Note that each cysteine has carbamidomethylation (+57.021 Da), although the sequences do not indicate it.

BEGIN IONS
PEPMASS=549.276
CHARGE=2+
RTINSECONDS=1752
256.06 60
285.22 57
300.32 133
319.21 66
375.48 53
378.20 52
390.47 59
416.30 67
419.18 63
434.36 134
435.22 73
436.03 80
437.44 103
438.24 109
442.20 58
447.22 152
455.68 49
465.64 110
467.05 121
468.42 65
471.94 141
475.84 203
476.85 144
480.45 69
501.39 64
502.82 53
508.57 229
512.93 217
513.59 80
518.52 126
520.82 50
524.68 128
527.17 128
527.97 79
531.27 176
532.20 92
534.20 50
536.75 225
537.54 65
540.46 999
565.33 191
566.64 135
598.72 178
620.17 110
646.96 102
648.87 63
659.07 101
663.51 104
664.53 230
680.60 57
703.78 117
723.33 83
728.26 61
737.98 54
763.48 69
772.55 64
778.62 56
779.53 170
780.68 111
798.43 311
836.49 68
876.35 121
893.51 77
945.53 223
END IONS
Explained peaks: [(300.32, "y2 +FK(+6.02)"), (437.44, "y3 +H"), (565.33, "y4 +Q"), (664.53, "y5 +V"), (779.53, "y6 +D"), (390.47, "y6(2+)"), (893.51, "y7 +N"), (475.84, "y8(2+) +G"), (319.21, "b3 +FGN"), (434.36, "b4 +D"), (798.43, "b7 +VQH"), (945.53, "b8 +F"), (416.30, "b4-18"), (540.46, "p-18(2+)"), (780.68, "y6 M+1")]
Proposed sequence: FGNDVQHFK(+6.02)
Est. probability: 0.99
Elemental formula: C44[13C]6H70N14O14
Bonds covered: 8 of 8
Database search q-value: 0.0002
Protein match: Growth factor receptor-bound protein 2 (Grb2, Q60631)
Location: 101-109
Observed mass: 1096.537 Da
Order taken from the database: none

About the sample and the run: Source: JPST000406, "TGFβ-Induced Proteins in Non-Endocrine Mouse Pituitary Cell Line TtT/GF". The sample is from Mus musculus. Sample details: strain: TtT/GF; material: cultured cells; silac mix: vehicle (light) and TGFβ (heavy); fraction: fraction 15. The protein sample was treated with trypsin for digestion. The instrument in this experiment was LTQ Orbitrap. Fragment tolerance: 0.5 m/z.